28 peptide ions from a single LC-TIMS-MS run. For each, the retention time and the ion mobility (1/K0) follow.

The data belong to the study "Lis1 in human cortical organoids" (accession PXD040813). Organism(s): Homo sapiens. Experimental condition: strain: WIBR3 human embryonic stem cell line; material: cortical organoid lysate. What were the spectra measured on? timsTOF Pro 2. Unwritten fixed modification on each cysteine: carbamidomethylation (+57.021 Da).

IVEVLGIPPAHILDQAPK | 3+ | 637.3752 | 66.1 min | 0.850
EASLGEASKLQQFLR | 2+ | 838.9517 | 54.5 min | 1.068
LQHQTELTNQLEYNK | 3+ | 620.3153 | 28.6 min | 0.810
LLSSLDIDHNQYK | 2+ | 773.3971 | 39.5 min | 1.048
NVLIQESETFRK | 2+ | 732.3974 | 33.8 min | 0.992
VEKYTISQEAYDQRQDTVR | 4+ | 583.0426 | 26.4 min | 0.855
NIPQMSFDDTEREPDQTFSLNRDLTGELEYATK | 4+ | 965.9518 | 70.6 min | 0.934
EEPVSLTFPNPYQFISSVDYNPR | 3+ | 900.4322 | 94.8 min | 0.960
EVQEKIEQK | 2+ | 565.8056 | 4.2 min | 0.869
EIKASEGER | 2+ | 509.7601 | 9.0 min | 0.823
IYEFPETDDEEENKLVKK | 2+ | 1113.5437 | 40.2 min | 1.184
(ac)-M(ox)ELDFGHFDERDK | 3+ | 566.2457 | 47.6 min | 0.800
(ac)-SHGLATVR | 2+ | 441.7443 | 15.4 min | 0.783
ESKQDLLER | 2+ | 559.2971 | 11.4 min | 0.851
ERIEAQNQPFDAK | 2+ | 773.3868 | 19.5 min | 0.961
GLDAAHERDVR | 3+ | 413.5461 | 7.5 min | 0.729
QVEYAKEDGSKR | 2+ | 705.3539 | 3.7 min | 0.942
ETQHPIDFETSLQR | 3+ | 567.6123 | 38.5 min | 0.752
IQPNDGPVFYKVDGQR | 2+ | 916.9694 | 37.9 min | 1.056
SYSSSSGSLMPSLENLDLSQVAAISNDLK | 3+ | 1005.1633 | 93.9 min | 1.002
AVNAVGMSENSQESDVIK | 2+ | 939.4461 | 37.1 min | 1.061
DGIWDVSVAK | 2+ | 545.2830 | 53.4 min | 0.837
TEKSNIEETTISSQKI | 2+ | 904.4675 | 29.2 min | 1.057
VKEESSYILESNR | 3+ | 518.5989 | 22.3 min | 0.777
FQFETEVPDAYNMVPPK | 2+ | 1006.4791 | 65.5 min | 1.113
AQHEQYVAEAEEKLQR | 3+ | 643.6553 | 30.6 min | 0.907
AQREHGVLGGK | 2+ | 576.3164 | 3.4 min | 0.891
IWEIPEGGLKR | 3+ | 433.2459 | 44.2 min | 0.751